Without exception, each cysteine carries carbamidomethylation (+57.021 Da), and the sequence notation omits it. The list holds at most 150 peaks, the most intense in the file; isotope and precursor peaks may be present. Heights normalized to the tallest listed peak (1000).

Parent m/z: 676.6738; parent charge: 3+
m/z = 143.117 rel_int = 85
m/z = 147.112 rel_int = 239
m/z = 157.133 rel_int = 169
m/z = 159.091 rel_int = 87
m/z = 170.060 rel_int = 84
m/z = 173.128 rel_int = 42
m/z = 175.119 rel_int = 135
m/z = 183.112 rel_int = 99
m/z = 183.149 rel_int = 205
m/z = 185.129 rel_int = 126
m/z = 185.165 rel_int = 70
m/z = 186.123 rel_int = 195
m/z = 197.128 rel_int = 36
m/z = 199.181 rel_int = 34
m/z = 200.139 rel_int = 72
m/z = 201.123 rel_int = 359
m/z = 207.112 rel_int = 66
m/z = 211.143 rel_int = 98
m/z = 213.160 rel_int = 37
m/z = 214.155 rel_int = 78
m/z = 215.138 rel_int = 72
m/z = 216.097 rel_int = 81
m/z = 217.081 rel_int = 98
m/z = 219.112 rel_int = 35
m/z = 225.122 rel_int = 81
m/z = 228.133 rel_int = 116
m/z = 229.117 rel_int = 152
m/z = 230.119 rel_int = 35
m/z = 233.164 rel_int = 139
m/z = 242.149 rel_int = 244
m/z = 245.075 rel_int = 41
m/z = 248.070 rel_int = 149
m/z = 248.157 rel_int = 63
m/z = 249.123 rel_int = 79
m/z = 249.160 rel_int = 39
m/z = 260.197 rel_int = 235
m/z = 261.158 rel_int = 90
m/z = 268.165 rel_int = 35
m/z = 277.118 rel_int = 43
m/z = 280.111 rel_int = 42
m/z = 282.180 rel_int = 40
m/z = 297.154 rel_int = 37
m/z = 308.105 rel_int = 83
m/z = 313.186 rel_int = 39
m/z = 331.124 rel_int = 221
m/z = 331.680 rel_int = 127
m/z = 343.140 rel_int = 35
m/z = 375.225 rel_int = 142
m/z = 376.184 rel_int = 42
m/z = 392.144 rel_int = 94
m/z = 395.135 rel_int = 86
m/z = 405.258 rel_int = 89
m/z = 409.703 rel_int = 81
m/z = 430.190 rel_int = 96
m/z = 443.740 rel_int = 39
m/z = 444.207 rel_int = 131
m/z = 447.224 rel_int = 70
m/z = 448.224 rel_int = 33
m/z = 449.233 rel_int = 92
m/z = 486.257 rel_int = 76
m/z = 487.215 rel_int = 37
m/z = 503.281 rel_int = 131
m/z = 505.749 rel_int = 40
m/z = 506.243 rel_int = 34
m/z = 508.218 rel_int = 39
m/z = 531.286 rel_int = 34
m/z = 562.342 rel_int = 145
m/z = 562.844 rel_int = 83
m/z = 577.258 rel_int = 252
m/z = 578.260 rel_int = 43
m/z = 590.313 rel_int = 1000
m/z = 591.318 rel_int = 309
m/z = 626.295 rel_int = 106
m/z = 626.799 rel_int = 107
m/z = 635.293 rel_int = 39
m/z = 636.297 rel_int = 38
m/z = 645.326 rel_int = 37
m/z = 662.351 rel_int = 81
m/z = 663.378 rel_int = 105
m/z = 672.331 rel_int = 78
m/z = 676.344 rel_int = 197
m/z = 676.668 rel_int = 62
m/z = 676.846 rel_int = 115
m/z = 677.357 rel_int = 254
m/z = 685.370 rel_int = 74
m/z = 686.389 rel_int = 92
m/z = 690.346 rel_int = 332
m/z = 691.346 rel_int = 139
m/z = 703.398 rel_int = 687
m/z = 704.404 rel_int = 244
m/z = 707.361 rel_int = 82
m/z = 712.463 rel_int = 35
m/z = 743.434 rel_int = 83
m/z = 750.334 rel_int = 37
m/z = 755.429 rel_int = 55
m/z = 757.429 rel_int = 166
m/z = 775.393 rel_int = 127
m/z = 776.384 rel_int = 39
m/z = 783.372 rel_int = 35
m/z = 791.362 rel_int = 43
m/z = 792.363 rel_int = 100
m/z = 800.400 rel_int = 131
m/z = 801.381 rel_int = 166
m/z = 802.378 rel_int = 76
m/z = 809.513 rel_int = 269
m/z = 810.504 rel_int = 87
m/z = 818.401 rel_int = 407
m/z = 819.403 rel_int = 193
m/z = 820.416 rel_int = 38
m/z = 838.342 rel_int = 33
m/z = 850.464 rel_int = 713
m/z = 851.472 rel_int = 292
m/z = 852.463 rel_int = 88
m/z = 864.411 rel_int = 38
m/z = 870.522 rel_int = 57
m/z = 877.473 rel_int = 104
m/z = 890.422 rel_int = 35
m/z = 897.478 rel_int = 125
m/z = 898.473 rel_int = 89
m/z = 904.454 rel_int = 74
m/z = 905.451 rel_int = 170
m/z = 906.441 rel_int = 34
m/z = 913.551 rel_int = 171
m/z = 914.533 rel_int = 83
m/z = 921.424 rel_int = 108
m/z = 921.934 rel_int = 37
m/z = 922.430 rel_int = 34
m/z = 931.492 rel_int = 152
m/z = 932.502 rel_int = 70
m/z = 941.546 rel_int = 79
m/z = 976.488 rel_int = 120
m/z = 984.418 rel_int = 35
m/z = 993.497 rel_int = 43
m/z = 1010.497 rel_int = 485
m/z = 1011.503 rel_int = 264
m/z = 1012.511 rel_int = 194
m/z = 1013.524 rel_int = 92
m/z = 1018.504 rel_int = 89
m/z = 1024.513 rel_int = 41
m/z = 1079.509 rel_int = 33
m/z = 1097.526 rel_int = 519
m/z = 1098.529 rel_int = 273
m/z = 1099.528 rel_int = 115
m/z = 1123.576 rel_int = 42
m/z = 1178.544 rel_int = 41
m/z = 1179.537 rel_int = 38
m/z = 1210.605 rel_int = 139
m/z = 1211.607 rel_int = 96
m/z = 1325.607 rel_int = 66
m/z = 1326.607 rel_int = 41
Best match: GKEDFLQLSCFISQDLK (99%)
Modified residues: only the fixed ones
Molecular formula: C90H142N22O29S
Monoisotopic mass: 2027.0034 Da
Bond coverage: 14 of 16
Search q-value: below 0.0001
Neutral mass: 2027.000 Da
Residues the ladder does not order: G1-K2, E3-D4
Peak annotations: {"147.112": "y1", "173.128": "LS-28 internal", "183.112": "LS-18 internal", "186.123": "b2", "201.123": "LS internal", "214.155": "LQ-28 internal", "216.097": "SQ internal", "217.081": "ED-28 internal", "229.117": "DL internal", "230.119": "DL internal iso1", "233.164": "FL-28 internal", "242.149": "LQ internal", "245.075": "ED internal", "248.070": "SC internal", "260.197": "y2", "261.158": "FL internal", "280.111": "CF-28 internal", "297.154": "b3-18", "308.105": "CF internal", "331.124": "SQD internal", "375.225": "y3", "376.184": "DFL internal", "392.144": "EDF internal", "395.135": "SCF internal", "409.703": "b7(2+)", "430.190": "b4", "444.207": "ISQD internal", "486.257": "y4-17", "503.281": "y4", "505.749": "y8(2+)", "508.218": "LSCF internal", "577.258": "b5", "578.260": "b5 iso1", "590.313": "y5", "591.318": "y5 iso1", "662.351": "a6", "672.331": "b6-18", "676.668": "precursor(3+)", "690.346": "b6", "691.346": "b6 iso1", "703.398": "y6", "704.404": "y6 iso1", "800.400": "b7-18", "801.381": "b7-17", "802.378": "b7-17 iso1", "818.401": "b7", "819.403": "b7 iso1", "850.464": "y7", "851.472": "y7 iso1", "931.492": "b8", "932.502": "b8 iso1", "1010.497": "y8", "1011.503": "y8 iso1", "1012.511": "y8 iso2", "1018.504": "b9", "1079.509": "y9-18", "1097.526": "y9", "1098.529": "y9 iso1", "1099.528": "y9 iso2", "1178.544": "b10", "1179.537": "b10 iso1", "1210.605": "y10", "1211.607": "y10 iso1", "1325.607": "b11", "1326.607": "b11 iso1"}

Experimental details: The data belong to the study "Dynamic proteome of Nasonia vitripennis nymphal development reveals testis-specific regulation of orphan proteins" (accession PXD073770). Taxon: Nasonia vitripennis. The peptides come from proteins digested with trypsin. The instrument used was Q Exactive HF.